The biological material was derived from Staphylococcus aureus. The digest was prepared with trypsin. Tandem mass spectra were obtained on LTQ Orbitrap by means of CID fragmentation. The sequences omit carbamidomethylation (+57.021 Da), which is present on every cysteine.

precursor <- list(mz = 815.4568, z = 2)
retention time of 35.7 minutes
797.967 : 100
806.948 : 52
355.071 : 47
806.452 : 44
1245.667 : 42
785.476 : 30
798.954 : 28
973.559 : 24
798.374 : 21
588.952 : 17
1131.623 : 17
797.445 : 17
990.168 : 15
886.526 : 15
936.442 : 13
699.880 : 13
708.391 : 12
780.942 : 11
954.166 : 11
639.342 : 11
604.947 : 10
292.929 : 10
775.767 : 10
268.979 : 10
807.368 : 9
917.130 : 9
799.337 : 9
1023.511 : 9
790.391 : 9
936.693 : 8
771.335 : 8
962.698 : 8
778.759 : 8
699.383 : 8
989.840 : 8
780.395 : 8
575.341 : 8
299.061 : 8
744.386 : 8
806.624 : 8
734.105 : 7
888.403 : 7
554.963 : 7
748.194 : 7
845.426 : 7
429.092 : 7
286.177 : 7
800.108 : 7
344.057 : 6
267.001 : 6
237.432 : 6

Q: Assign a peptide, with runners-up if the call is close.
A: TIAVNGTSTPILSDLK 99%

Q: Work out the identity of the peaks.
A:
* 806.948 = precursor-NH3(2+)
* 806.452 = precursor-H2O(2+)
* 1245.667 = y12
* 785.476 = y7
* 973.559 = y9
* 1131.623 = y11
* 886.526 = y8
* 699.880 = y14-NH3(2+)
* 708.391 = y14(2+)
* 639.342 = b7-H2O
* 699.383 = y14-H2O(2+)
* 575.341 = y5
* 744.386 = b8
* 845.426 = b9
* 286.177 = b3